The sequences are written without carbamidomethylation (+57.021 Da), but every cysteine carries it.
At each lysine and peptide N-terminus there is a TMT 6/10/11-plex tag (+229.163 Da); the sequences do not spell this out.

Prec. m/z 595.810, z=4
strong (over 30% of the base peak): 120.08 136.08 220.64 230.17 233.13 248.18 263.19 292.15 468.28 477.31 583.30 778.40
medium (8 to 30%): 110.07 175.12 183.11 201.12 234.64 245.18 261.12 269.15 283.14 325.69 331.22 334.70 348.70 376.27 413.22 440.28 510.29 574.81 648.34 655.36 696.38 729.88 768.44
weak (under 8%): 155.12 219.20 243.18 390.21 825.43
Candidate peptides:
1. THN(deam)LEPYFESFINNLRR (confidence 0.98)
Modified residues: deamidation on N3
Formula: C105[13C]4H163N28[15N]O31
Theoretical neutral mass: 2379.2174 Da
Bonds covered: 10 of 16
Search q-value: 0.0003
Species: Homo sapiens
Neutral mass: 2379.211 Da
Order not fixed by the main ion series: S10-R16
Fragment assignments: b3^2 at 292.15, imm(F) at 120.08, internal PY-CO at 233.13, imm(Y) at 136.08, y12^2 at 778.40, b2 at 468.28, b3 at 583.30, tag ion at 230.17, y1 at 175.12, y10^2 at 648.34, b2^2 at 234.64, b4^2 at 348.70, imm(H) at 110.07, y11^2 at 729.88, y8^2 at 510.29, b1 at 331.22, internal PY at 261.12, b5^2 at 413.22, y9^2 at 574.81, a2 at 440.28, y5-NH3 at 655.36, b4 at 696.38, y6-NH3 at 768.44, b5 at 825.43

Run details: The sample analysed here came from Mus musculus. Conditions of this sample: material: CD4+ T cell blasts; extract: streptavidin affinity purification; mixed: p110δ-AviTag vs control pull-down, unstimulated vs TCR-stimulated. The peptides result from digestion with trypsin. Fragmentation: HCD; instrument: Q Exactive Plus.